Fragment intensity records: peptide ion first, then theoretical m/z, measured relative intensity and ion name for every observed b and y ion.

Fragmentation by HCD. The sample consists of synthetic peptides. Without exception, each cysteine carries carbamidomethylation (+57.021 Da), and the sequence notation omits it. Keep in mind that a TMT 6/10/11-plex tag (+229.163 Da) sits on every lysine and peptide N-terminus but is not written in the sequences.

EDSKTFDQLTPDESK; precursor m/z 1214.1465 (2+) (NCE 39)
m/z:359.213; i:15.0; id:b1
m/z:376.276; i:38.0; id:y1
m/z:463.308; i:55.0; id:y2
m/z:474.240; i:52.0; id:b2
m/z:561.272; i:8.0; id:b3
m/z:592.350; i:76.0; id:y3
m/z:641.340; i:23.0; id:b7++
m/z:704.862; i:2.0; id:y10++
m/z:705.369; i:15.0; id:b8++
m/z:707.377; i:7.0; id:y4
m/z:761.911; i:6.0; id:b9++
m/z:804.430; i:100.0; id:y5
m/z:812.435; i:4.0; id:b10++
m/z:905.478; i:24.0; id:y6
m/z:918.530; i:18.0; id:b4
m/z:977.530; i:11.0; id:y13++
m/z:1018.562; i:9.0; id:y7
m/z:1019.577; i:11.0; id:b5
m/z:1035.044; i:3.0; id:y14++
m/z:1146.620; i:11.0; id:y8
m/z:1166.646; i:6.0; id:b6
m/z:1261.647; i:3.0; id:y9
m/z:1281.673; i:46.0; id:b7
m/z:1408.716; i:2.0; id:y10
m/z:1409.731; i:15.0; id:b8
m/z:1509.763; i:2.0; id:y11
m/z:1522.815; i:5.0; id:b9
m/z:1623.863; i:3.0; id:b10
m/z:1835.943; i:2.0; id:b12

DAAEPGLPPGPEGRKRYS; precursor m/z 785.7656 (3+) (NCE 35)
m/z:106.050; i:2.0; id:y1
m/z:345.197; i:64.0; id:b1
m/z:416.234; i:30.0; id:b2
m/z:425.214; i:5.0; id:y3
m/z:487.271; i:40.0; id:b3
m/z:498.301; i:30.0; id:y6++
m/z:611.349; i:5.0; id:y8++
m/z:616.314; i:100.0; id:b4
m/z:639.859; i:4.0; id:y9++
m/z:688.386; i:7.0; id:y10++
m/z:713.367; i:9.0; id:b5
m/z:736.912; i:71.0; id:y11++
m/z:770.388; i:56.0; id:b6
m/z:782.472; i:7.0; id:y4
m/z:787.412; i:4.0; id:b14++
m/z:793.454; i:10.0; id:y12++
m/z:870.491; i:90.0; id:y14++
m/z:883.472; i:39.0; id:b7
m/z:935.013; i:5.0; id:y15++
m/z:970.531; i:6.0; id:y16++
m/z:1006.050; i:26.0; id:y17++
m/z:1375.764; i:4.0; id:y10

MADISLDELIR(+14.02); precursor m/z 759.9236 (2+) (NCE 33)
m/z:189.135; i:87.0; id:y1
m/z:302.219; i:5.0; id:y2
m/z:361.211; i:41.0; id:b1
m/z:415.303; i:23.0; id:y3
m/z:432.248; i:19.0; id:b2
m/z:544.345; i:75.0; id:y4
m/z:547.275; i:100.0; id:b3
m/z:659.372; i:6.0; id:y5
m/z:660.359; i:29.0; id:b4
m/z:747.391; i:20.0; id:b5
m/z:772.456; i:5.0; id:y6
m/z:859.488; i:15.0; id:y7
m/z:860.475; i:22.0; id:b6
m/z:972.572; i:46.0; id:y8
m/z:975.502; i:49.0; id:b7
m/z:1087.599; i:14.0; id:y9
m/z:1104.544; i:33.0; id:b8
m/z:1158.636; i:22.0; id:y10
m/z:1217.629; i:25.0; id:b9
m/z:1330.713; i:12.0; id:b10

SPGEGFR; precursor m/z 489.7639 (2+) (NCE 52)
m/z:175.119; i:100.0; id:y1
m/z:317.202; i:65.0; id:b1
m/z:322.187; i:6.0; id:y2
m/z:379.209; i:35.0; id:y3
m/z:471.276; i:44.0; id:b3
m/z:565.273; i:6.0; id:y5
m/z:600.319; i:24.0; id:b4
m/z:657.341; i:13.0; id:b5
m/z:662.326; i:16.0; id:y6

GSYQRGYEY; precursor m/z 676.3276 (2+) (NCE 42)
m/z:182.081; i:31.0; id:y1
m/z:287.192; i:24.0; id:b1
m/z:311.124; i:9.0; id:y2
m/z:374.224; i:67.0; id:b2
m/z:411.227; i:25.0; id:b5++
m/z:439.738; i:9.0; id:b6++
m/z:474.187; i:2.0; id:y3
m/z:521.269; i:6.0; id:b7++
m/z:537.287; i:100.0; id:b3
m/z:585.791; i:10.0; id:b8++
m/z:665.346; i:67.0; id:b4
m/z:687.310; i:12.0; id:y5
m/z:815.368; i:8.0; id:y6
m/z:978.432; i:5.0; id:y7
m/z:1065.464; i:5.0; id:y8

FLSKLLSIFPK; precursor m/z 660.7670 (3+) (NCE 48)
m/z:237.168; i:3.0; id:y2++
m/z:376.276; i:40.0; id:y1
m/z:377.239; i:39.0; id:b1
m/z:467.810; i:28.0; id:b4++
m/z:473.328; i:100.0; id:y2
m/z:490.323; i:23.0; id:b2
m/z:524.352; i:28.0; id:b5++
m/z:577.355; i:14.0; id:b3
m/z:580.894; i:19.0; id:b6++
m/z:620.397; i:20.0; id:y3
m/z:624.410; i:25.0; id:b7++
m/z:680.952; i:2.0; id:b8++
m/z:733.481; i:4.0; id:y4
m/z:745.989; i:1.0; id:y9++
m/z:802.531; i:1.0; id:y10++
m/z:820.513; i:5.0; id:y5
m/z:933.597; i:3.0; id:y6
m/z:934.613; i:7.0; id:b4
m/z:1046.681; i:2.0; id:y7
m/z:1047.697; i:5.0; id:b5
m/z:1160.781; i:3.0; id:b6
m/z:1247.813; i:2.0; id:b7

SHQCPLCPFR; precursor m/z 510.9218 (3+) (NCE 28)
m/z:175.119; i:7.0; id:y1
m/z:227.634; i:4.0; id:b2++
m/z:290.139; i:3.0; id:y4++
m/z:291.664; i:52.0; id:b3++
m/z:317.202; i:5.0; id:b1
m/z:322.187; i:1.0; id:y2
m/z:371.679; i:79.0; id:b4++
m/z:395.207; i:31.0; id:y6++
m/z:419.240; i:25.0; id:y3
m/z:420.205; i:5.0; id:b5++
m/z:454.261; i:53.0; id:b2
m/z:475.223; i:11.0; id:y7++
m/z:476.747; i:11.0; id:b6++
m/z:539.252; i:5.0; id:y8++
m/z:556.763; i:6.0; id:b7++
m/z:579.271; i:34.0; id:y4
m/z:582.320; i:21.0; id:b3
m/z:692.355; i:14.0; id:y5
m/z:742.350; i:17.0; id:b4
m/z:789.408; i:100.0; id:y6
m/z:949.438; i:19.0; id:y7

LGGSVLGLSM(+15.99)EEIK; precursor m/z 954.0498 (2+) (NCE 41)
m/z:343.254; i:54.0; id:b1
m/z:376.276; i:100.0; id:y1
m/z:400.276; i:23.0; id:b2
m/z:457.297; i:27.0; id:b3
m/z:489.360; i:48.0; id:y2
m/z:544.329; i:98.0; id:b4
m/z:618.402; i:26.0; id:y3
m/z:643.398; i:78.0; id:b5
m/z:747.445; i:18.0; id:y4
m/z:756.482; i:59.0; id:b6
m/z:813.503; i:78.0; id:b7
m/z:926.587; i:30.0; id:b8
m/z:981.512; i:1.0; id:y6
m/z:1013.619; i:22.0; id:b9
m/z:1418.740; i:2.0; id:b12

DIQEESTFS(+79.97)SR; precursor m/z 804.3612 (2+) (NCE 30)
m/z:175.119; i:54.0; id:y1
m/z:262.151; i:69.0; id:y2
m/z:345.197; i:100.0; id:b1
m/z:458.281; i:42.0; id:b2
m/z:586.340; i:33.0; id:b3
m/z:715.382; i:49.0; id:b4
m/z:844.425; i:59.0; id:b5
m/z:931.457; i:35.0; id:b6
m/z:1032.505; i:22.0; id:b7

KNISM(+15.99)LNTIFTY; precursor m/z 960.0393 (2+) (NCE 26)
m/z:182.081; i:1.0; id:y1
m/z:283.129; i:7.1; id:y2
m/z:430.197; i:5.1; id:y3
m/z:581.357; i:3.0; id:b6++
m/z:587.428; i:3.0; id:b1
m/z:638.378; i:16.2; id:b7++
m/z:688.902; i:57.6; id:b8++
m/z:745.444; i:100.0; id:b9++
m/z:814.555; i:4.0; id:b3
m/z:818.978; i:73.7; id:b10++
m/z:869.502; i:40.4; id:b11++
m/z:1161.707; i:2.0; id:b6
m/z:1275.750; i:3.0; id:b7
m/z:1376.797; i:2.0; id:b8
m/z:1489.881; i:2.0; id:b9